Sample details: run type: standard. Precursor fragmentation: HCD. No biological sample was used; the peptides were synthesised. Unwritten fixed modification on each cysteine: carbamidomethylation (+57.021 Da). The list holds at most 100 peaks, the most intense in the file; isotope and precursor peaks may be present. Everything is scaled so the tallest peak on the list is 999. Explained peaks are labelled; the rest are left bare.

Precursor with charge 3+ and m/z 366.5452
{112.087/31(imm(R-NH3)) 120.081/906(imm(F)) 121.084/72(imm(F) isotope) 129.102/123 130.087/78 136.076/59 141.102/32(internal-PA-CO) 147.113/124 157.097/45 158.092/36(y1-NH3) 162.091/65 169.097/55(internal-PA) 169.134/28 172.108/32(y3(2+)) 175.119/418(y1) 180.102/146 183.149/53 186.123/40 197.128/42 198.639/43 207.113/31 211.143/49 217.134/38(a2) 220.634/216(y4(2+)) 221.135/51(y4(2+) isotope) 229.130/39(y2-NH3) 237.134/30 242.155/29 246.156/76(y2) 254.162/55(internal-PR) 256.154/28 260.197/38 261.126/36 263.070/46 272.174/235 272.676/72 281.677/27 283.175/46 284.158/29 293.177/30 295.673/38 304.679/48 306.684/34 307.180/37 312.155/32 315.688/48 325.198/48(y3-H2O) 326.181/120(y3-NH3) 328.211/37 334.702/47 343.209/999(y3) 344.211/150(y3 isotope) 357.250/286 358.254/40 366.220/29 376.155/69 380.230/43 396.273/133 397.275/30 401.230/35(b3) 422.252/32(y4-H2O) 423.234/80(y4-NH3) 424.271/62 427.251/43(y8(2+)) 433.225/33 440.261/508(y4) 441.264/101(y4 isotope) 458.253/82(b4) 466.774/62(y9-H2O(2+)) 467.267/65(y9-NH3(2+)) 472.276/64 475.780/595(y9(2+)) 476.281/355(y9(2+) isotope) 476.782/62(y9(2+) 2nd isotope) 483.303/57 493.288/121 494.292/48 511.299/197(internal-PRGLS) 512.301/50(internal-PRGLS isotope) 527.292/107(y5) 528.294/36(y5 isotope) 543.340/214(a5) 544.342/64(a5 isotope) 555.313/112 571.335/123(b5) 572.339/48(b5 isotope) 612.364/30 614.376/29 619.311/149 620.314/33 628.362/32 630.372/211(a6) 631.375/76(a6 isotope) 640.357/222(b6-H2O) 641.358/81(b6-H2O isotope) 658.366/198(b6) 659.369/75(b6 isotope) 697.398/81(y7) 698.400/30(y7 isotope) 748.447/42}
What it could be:
- FPRGLSPPAR [very strong]
Mods: none | Calculated monoisotopic mass: 1096.6142 Da | Mass error: -0.4 ppm | Intensity explained: 68% | Measured neutral mass: 1096.614 Da